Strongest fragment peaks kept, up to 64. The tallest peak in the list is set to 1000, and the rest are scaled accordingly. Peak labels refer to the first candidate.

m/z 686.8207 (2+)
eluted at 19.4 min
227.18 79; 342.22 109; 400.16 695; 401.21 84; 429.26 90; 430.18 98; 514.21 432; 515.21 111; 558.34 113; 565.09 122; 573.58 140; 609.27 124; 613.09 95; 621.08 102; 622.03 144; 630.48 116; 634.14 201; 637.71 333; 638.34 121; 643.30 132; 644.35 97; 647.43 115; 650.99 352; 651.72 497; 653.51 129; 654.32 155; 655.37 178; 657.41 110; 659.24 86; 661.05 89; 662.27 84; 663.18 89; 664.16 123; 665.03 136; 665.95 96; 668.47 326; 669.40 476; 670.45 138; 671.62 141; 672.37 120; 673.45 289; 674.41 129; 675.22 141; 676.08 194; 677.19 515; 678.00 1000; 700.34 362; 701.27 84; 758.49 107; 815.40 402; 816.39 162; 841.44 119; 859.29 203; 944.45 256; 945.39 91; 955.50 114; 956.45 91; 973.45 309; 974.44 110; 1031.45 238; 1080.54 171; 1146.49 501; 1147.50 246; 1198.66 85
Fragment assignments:
m/z 400.16: y3+
m/z 514.21: y4+
m/z 643.30: y5+
m/z 700.34: y6+
m/z 815.40: y7+
m/z 944.45: y8+
m/z 1031.45: y9+
m/z 1146.49: y10+
m/z 630.48: y11++
m/z 227.18: b2+
m/z 342.22: b3+
m/z 429.26: b4+
m/z 558.34: b5+
m/z 673.45: b6+
m/z 859.29: b8+
m/z 973.45: b9+
m/z 1198.66: b11+
m/z 655.37: b6-H2O+
m/z 841.44: b8-H2O+
m/z 955.50: b9-H2O+
m/z 678.00: p-H2O++
m/z 515.21: y4+ isotope
m/z 674.41: b6+ isotope
m/z 701.27: y6+ isotope
m/z 816.39: y7+ isotope
m/z 945.39: y8+ isotope
m/z 974.44: b9+ isotope
m/z 1147.50: y10+ isotope
Candidate: LLDSEDGENPQR
Estimated probability: 0.99
Other candidates: none
Calculated monoisotopic mass: 1371.6266 Da; Error: +0.2 ppm; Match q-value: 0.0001; Neutral mass: 1371.627 Da

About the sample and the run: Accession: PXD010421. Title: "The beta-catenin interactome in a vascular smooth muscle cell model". organism=Rattus norvegicus. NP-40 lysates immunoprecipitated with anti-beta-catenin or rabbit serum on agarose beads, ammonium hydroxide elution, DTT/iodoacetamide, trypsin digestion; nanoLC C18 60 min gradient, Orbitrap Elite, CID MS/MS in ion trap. Conditions of this sample: strain: A10 (ATCC CRL-1476); material: aortic vascular smooth muscle cells; medium: high glucose DMEM with 10% fetal bovine serum; treatment: anti-beta-catenin antibody pull-down; extract: immunoprecipitate eluate. Protease: trypsin. MS/MS on LTQ Orbitrap Elite, fragmentation by CID. Low-resolution MS/MS; allow 0.5 m/z on fragment masses.